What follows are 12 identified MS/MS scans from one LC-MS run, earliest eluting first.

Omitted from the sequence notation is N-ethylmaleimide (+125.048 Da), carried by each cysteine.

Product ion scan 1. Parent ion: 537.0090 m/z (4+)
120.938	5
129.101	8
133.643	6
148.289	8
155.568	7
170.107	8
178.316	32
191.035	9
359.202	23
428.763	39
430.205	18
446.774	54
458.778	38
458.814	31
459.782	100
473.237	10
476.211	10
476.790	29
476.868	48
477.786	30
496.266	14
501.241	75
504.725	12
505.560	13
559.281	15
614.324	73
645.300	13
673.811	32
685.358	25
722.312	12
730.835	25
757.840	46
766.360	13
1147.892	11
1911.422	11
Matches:
- RSDAAIANGGDDQQHIHPSR (0.90)
Monoisotopic mass: 2144.0107 Da; Precursor error: -1.8 ppm
Fragment annotation:
359.202	y3
496.266	y4
559.281	y9++
645.300	y11++
673.811	y12++
730.835	y13++
766.360	y14++
430.205	b4
501.241	b5
614.324	b6
685.358	b7
722.312	y13-NH3++
757.840	y14-NH3++

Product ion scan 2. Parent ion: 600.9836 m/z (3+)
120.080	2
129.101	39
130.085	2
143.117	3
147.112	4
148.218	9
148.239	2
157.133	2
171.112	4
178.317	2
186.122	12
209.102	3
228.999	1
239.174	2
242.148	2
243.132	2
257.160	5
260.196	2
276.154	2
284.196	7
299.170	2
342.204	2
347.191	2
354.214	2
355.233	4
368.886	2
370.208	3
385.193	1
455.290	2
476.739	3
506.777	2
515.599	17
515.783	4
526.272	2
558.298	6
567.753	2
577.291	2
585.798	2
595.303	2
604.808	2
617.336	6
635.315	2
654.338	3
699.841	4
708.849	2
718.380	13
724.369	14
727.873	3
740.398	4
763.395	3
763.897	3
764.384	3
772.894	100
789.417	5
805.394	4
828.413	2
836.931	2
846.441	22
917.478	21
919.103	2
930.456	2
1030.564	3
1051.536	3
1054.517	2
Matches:
- AGKPPQRNPDFVFAEK (0.99)
Monoisotopic mass: 1799.9319 Da; Precursor error: -1.6 ppm
Fragment annotation:
147.112	y1
276.154	y2
347.191	y3
740.398	y6
476.739	y8++
724.369	y12++
772.894	y13++
515.599	y13+++
836.931	y14++
558.298	y14+++
257.160	b3
354.214	b4
604.808	b11++
654.338	b12++
727.873	b13++
763.395	b14++
129.101	y1-H2O
130.085	y1-NH3
763.897	y13-H2O++
764.384	y13-NH3++
120.080	b3-H2O++
595.303	prec-NH3+++
186.122	int(GK)
Probable second peptide in the scan: VAIAGATGTVGQR (2+, m/z 600.84): b2 171.112, b3 284.196, b4 355.233, y6 617.336, y7 718.380, y8 789.417, y9 846.441, y10 917.478, y11 1030.564

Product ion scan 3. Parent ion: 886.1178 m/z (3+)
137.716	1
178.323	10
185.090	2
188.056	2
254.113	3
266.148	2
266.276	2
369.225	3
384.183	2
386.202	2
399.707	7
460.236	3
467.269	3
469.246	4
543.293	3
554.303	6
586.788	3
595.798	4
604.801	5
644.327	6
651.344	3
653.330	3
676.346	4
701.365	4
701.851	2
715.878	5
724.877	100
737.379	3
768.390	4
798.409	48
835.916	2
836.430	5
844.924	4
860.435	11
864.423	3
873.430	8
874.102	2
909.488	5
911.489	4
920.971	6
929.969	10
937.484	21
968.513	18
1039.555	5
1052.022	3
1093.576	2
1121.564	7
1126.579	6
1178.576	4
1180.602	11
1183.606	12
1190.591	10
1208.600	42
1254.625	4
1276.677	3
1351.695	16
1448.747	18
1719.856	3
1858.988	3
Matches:
- GRGPVSPGGATPSSPPAGSAGLPSASSPPR (0.99)
Monoisotopic mass: 2655.3365 Da; Precursor error: -1.9 ppm
Fragment annotation:
369.225	y3
543.293	y5
701.365	y7
798.409	y8
399.707	y8++
911.489	y9
968.513	y10
1039.555	y11
1126.579	y12
1183.606	y13
1254.625	y14
1351.695	y15
676.346	y15++
1448.747	y16
724.877	y16++
768.390	y17++
1719.856	y19
860.435	y19++
1052.022	y24++
467.269	b5
554.303	b6
836.430	b10
937.484	b11
469.246	b11++
1121.564	b13
1208.600	b14
604.801	b14++
653.330	b15++
701.851	b16++
737.379	b17++
844.924	b20++
873.430	b21++
929.969	b22++
715.878	y16-H2O++
460.236	b11-H2O++
1190.591	b14-H2O
595.798	b14-H2O++
644.327	b15-H2O++
835.916	b20-H2O++
864.423	b21-H2O++
920.971	b22-H2O++
909.488	a11
1093.576	a13
1180.602	a14
185.090	int(SP)
266.148	int(PPA)

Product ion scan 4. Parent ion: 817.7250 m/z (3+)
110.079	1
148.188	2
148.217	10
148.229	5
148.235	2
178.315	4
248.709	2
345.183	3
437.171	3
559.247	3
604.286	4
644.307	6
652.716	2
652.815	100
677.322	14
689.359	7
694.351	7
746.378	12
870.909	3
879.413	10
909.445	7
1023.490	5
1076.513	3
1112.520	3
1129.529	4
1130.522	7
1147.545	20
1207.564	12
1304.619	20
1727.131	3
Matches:
- GPSPQNIPNGGGAPPSNYGPSSVGSR (0.90)
Monoisotopic mass: 2450.1575 Da; Precursor error: -1.7 ppm
Fragment annotation:
689.359	y7
345.183	y7++
746.378	y8
909.445	y9
1023.490	y10
1207.564	y12
604.286	y12++
1304.619	y13
652.815	y13++
879.413	y19++
694.351	b7
1076.513	b12
1147.545	b13
644.307	y13-NH3++
870.909	y19-NH3++
677.322	b7-NH3
1129.529	b13-H2O
1130.522	b13-NH3
559.247	int(PPSNY)

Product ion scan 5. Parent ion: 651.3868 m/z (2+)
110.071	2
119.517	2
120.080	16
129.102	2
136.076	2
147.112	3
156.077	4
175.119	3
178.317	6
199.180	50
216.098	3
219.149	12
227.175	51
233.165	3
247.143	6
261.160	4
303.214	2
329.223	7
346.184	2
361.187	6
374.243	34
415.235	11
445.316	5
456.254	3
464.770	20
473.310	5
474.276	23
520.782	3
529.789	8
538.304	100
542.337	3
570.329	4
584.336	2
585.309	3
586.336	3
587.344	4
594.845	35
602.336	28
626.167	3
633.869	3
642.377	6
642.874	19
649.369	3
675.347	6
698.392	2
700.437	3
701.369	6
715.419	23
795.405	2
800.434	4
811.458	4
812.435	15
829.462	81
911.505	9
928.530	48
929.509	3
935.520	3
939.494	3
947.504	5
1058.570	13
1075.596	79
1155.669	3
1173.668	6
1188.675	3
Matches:
- LLFVNLQGNRK (0.99)
Monoisotopic mass: 1300.7616 Da; Precursor error: -1.9 ppm
Fragment annotation:
147.112	y1
303.214	y2
474.276	y4
602.336	y5
715.419	y6
829.462	y7
415.235	y7++
928.530	y8
464.770	y8++
1075.596	y9
538.304	y9++
1188.675	y10
594.845	y10++
227.175	b2
374.243	b3
473.310	b4
700.437	b6
1155.669	b10
129.102	y1-H2O
585.309	y5-NH3
698.392	y6-NH3
812.435	y7-NH3
911.505	y8-NH3
456.254	y8-NH3++
1058.570	y9-NH3
529.789	y9-NH3++
586.336	y10-NH3++
570.329	b5-NH3
199.180	a2
445.316	a4
642.377	prec-H2O++
642.874	prec-NH3++
219.149	int(FV-CO)
233.165	int(LF-CO)
247.143	int(FV)
261.160	int(LF)
361.187	int(FVN)
120.080	Imm-F

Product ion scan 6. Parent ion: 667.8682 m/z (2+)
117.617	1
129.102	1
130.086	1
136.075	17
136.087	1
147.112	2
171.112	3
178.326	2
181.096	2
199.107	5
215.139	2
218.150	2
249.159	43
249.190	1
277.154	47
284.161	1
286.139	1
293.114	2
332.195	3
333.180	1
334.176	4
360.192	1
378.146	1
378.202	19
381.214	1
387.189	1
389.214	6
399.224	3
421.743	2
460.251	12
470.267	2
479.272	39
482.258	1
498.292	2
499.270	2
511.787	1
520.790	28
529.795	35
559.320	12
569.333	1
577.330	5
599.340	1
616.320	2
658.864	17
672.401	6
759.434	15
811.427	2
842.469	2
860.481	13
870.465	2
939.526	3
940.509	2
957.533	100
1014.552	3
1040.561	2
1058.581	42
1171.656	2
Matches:
- YLTPTSLVAGNAK (0.99)
Monoisotopic mass: 1333.7242 Da; Precursor error: -1.7 ppm
Fragment annotation:
147.112	y1
218.150	y2
332.195	y3
389.214	y4
460.251	y5
559.320	y6
672.401	y7
759.434	y8
860.481	y9
957.533	y10
479.272	y10++
1058.581	y11
529.795	y11++
277.154	b2
378.202	b3
129.102	y1-H2O
130.086	y1-NH3
842.469	y9-H2O
421.743	y9-H2O++
939.526	y10-H2O
940.509	y10-NH3
470.267	y10-H2O++
520.790	y11-H2O++
577.330	y12-H2O++
360.192	b3-H2O
249.159	a2
658.864	prec-H2O++
171.112	int(VA)
181.096	int(TP-H2O)
199.107	int(TP)
215.139	int(LT)
286.139	int(PTS)
387.189	int(TPTS)
399.224	int(PTSL)
498.292	int(PTSLV)
136.075	Imm-Y

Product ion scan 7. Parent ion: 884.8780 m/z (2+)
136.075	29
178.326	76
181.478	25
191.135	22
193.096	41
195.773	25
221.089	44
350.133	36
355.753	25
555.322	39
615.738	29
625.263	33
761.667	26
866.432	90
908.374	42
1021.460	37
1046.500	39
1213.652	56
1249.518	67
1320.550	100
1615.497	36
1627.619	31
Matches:
- GYEVACINGDMSQEK (0.90)
Monoisotopic mass: 1767.7444 Da; Precursor error: -1.7 ppm
Fragment annotation:
908.374	y8
1021.460	y9
1249.518	y10
625.263	y10++
1320.550	y11
221.089	b2
350.133	b3
193.096	a2
136.075	Imm-Y

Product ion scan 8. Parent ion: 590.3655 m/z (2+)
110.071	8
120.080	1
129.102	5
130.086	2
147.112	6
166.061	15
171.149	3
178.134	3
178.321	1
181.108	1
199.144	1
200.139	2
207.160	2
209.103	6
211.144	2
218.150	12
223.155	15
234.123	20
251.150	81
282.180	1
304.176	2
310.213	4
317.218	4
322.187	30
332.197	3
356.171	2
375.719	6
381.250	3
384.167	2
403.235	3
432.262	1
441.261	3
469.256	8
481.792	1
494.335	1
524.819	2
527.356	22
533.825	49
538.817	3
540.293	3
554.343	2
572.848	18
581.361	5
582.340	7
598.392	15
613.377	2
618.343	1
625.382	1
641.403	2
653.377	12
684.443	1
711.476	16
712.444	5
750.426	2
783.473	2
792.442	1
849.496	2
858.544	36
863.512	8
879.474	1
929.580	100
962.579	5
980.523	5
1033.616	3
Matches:
- LHAFLAPLVAK (0.99)
Monoisotopic mass: 1178.7176 Da; Precursor error: -0.9 ppm
Fragment annotation:
147.112	y1
218.150	y2
317.218	y3
527.356	y5
598.392	y6
711.476	y7
858.544	y8
929.580	y9
533.825	y10++
251.150	b2
322.187	b3
469.256	b4
582.340	b5
653.377	b6
750.426	b7
375.719	b7++
863.512	b8
432.262	b8++
962.579	b9
481.792	b9++
1033.616	b10
129.102	y1-H2O
130.086	y1-NH3
200.139	y2-H2O
304.176	b3-H2O
223.155	a2
441.261	a4
554.343	a5
625.382	a6
581.361	prec-H2O++
181.108	int(HA-CO)
209.103	int(HA)
211.144	int(PL)
282.180	int(LAP)
310.213	int(PLV)
332.197	int(AFL)
356.171	int(HAF)
381.250	int(APLV)
403.235	int(AFLA)
110.071	Imm-H
120.080	Imm-F

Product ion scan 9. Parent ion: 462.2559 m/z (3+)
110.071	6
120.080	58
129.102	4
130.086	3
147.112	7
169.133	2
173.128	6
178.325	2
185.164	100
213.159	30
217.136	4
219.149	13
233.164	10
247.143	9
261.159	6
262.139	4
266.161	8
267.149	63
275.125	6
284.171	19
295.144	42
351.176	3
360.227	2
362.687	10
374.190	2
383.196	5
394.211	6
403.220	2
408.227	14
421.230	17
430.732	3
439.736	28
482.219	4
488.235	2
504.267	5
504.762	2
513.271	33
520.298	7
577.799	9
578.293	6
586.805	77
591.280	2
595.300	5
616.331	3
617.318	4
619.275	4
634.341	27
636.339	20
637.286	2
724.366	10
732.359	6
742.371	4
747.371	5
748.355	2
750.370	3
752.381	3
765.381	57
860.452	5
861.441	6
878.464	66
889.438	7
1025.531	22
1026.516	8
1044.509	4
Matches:
- IVFFLMNVHHK (0.99)
Monoisotopic mass: 1383.7485 Da; Precursor error: -1.9 ppm
Fragment annotation:
147.112	y1
284.171	y2
421.230	y3
520.298	y4
634.341	y5
765.381	y6
383.196	y6++
878.464	y7
439.736	y7++
1025.531	y8
513.271	y8++
586.805	y9++
636.339	y10++
213.159	b2
360.227	b3
129.102	y1-H2O
130.086	y1-NH3
266.161	y2-H2O
403.220	y3-H2O
617.318	y5-NH3
748.355	y6-NH3
861.441	y7-NH3
504.762	y8-NH3++
578.293	y9-NH3++
185.164	a2
219.149	int(VF-CO)
233.164	int(FL-CO)
247.143	int(VF)
261.159	int(FL)
267.149	int(FF-CO)
275.125	int(HH)
295.144	int(FF)
351.176	int(NVH)
374.190	int(VHH)
394.211	int(VFF)
408.227	int(FFL)
482.219	int(MNVH)
488.235	int(NVHH)
110.071	Imm-H
120.080	Imm-F

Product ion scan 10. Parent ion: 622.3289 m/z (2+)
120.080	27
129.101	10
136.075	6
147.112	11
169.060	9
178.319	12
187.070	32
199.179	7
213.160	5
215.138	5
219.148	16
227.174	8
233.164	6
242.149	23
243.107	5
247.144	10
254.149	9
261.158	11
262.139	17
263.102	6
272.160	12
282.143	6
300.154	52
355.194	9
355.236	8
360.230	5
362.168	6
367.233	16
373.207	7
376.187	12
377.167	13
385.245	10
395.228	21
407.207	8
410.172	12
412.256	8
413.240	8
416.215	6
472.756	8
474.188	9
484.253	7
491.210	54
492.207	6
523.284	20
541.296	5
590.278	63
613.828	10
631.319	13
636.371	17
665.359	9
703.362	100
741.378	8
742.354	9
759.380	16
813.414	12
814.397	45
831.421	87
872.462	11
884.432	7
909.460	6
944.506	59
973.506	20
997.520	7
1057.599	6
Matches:
- EGLLQLVNDDK (0.99)
Monoisotopic mass: 1242.6456 Da; Precursor error: -1.9 ppm
Fragment annotation:
147.112	y1
262.139	y2
377.167	y3
491.210	y4
590.278	y5
703.362	y6
831.421	y7
416.215	y7++
944.506	y8
472.756	y8++
187.070	b2
300.154	b3
413.240	b4
541.296	b5
129.101	y1-H2O
474.188	y4-NH3
813.414	y7-H2O
814.397	y7-NH3
407.207	y7-H2O++
169.060	b2-H2O
282.143	b3-H2O
395.228	b4-H2O
523.284	b5-H2O
636.371	b6-H2O
272.160	a3
385.245	a4
199.179	int(LL-CO)
213.160	int(LV)
227.174	int(LL)
242.149	int(LQ)
355.236	int(LLQ)
412.256	int(GLLQ)

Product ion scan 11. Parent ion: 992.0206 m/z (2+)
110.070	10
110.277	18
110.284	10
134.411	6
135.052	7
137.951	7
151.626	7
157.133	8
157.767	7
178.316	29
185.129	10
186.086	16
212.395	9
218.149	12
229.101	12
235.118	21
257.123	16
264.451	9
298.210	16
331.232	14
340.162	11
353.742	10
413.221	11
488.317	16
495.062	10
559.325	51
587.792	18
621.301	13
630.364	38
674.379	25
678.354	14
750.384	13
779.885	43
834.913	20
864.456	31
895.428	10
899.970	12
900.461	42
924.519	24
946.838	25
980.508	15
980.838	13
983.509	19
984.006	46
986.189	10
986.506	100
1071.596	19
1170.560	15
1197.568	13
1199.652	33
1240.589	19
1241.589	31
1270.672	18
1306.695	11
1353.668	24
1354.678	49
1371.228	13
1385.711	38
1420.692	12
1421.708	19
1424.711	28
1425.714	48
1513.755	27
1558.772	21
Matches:
- AILQHDSEFQAIAPMLAK (0.98)
Monoisotopic mass: 1982.0295 Da; Precursor error: -1.5 ppm
Fragment annotation:
218.149	y2
331.232	y3
559.325	y5
630.364	y6
1420.692	y13
899.970	y16++
185.129	b2
298.210	b3
678.354	b6
1240.589	b11
1353.668	b12
1424.711	b13
834.913	y15-NH3++
157.133	a2
983.509	prec-NH3++
413.221	int(IAPM)
110.070	Imm-H

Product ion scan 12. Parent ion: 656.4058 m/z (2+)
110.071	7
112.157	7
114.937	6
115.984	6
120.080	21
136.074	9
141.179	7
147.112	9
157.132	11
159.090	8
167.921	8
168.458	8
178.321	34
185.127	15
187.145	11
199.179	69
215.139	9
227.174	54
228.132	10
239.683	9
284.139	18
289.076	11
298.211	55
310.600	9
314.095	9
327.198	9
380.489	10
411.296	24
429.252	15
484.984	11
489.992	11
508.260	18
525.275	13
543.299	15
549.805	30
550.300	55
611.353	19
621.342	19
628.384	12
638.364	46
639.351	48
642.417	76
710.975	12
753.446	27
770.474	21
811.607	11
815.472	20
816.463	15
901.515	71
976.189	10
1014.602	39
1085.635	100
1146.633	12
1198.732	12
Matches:
- ILALMQPATILK (0.99)
Monoisotopic mass: 1310.7996 Da; Precursor error: -1.9 ppm
Fragment annotation:
147.112	y1
642.417	y6
770.474	y7
901.515	y8
1014.602	y9
1085.635	y10
227.174	b2
298.211	b3
411.296	b4
753.446	y7-NH3
199.179	a2
157.132	int(LA-CO)
185.127	int(LA)
187.145	int(TI-CO)
215.139	int(TI)
429.252	int(LALM)

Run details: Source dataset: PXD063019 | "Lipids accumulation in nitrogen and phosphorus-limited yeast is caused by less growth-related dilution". Species listed for the study: Yarrowia lipolytica and Rhodotorula toruloides. The proteins underwent trypsin digestion. Fragmentation used: HCD.